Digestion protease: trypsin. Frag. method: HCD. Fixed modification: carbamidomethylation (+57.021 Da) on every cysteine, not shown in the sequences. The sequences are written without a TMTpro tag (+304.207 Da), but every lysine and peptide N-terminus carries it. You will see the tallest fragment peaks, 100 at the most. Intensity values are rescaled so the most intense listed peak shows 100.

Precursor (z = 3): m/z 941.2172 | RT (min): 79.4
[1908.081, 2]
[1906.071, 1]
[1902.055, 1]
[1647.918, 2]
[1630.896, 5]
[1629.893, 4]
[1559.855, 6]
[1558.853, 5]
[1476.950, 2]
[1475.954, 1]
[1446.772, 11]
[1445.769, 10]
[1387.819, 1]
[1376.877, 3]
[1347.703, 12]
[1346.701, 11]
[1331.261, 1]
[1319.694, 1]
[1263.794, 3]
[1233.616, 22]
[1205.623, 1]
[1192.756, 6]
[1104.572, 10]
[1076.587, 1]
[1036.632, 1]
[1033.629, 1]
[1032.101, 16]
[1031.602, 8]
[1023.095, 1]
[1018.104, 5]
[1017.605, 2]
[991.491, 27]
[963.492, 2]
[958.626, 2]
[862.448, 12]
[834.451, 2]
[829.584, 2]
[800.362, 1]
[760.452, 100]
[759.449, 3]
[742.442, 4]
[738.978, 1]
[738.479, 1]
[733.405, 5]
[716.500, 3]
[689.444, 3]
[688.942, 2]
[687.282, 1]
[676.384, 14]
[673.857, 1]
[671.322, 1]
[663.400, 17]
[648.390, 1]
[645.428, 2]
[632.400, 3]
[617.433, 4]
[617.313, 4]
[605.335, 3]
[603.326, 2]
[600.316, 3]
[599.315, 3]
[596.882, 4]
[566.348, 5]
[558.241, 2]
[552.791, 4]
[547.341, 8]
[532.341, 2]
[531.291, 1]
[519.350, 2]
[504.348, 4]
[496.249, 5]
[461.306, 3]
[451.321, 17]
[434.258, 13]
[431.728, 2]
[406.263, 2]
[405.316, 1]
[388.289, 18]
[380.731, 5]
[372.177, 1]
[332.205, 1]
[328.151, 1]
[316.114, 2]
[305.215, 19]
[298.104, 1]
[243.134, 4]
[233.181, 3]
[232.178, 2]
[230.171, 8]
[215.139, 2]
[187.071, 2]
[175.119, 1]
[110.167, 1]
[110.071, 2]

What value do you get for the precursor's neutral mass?
The value is 2820.630 Da, the product of (m/z − 1.00728) and 3.

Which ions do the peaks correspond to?
EG internal	187.07
IE-CO internal	215.14
IE internal	243.13
EGE-H2O internal	298.10
tag ion	305.22
EGE internal	316.11
y3^2	332.21
EEI internal	372.18
y4^2	380.73
a1	406.26
b1	434.26
y1	451.32
AK internal	504.35
a2	519.35
b2	547.34
y2	566.35
y5^2	596.88
LAK internal	617.43
y6^2	632.40
a3	648.39
y3	663.40
b3	676.38
y7^2	688.94
y7^2 M+1	689.44
VLAK internal	716.50
b4	733.41
y8^2	738.48
y8^2 M+1	738.98
y4-H2O	742.44
y4	760.45
a5	834.45
b5	862.45
a6	963.49
b6	991.49
b13-NH3^2	1023.10
b13^2	1031.60
b13^2 M+1	1032.10
a7	1076.59
b7	1104.57
y5	1192.76
a8	1205.62
b8	1233.62
y6	1263.79
b9	1346.70
b9 M+1	1347.70
y7	1376.88
b10	1445.77
b10 M+1	1446.77
y8	1475.95
y8 M+1	1476.95
b11	1558.85
b11 M+1	1559.86
b12	1629.89
b12 M+1	1630.90

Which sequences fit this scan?
EIEGEEIEIVLAKPPDK, near certain, 99%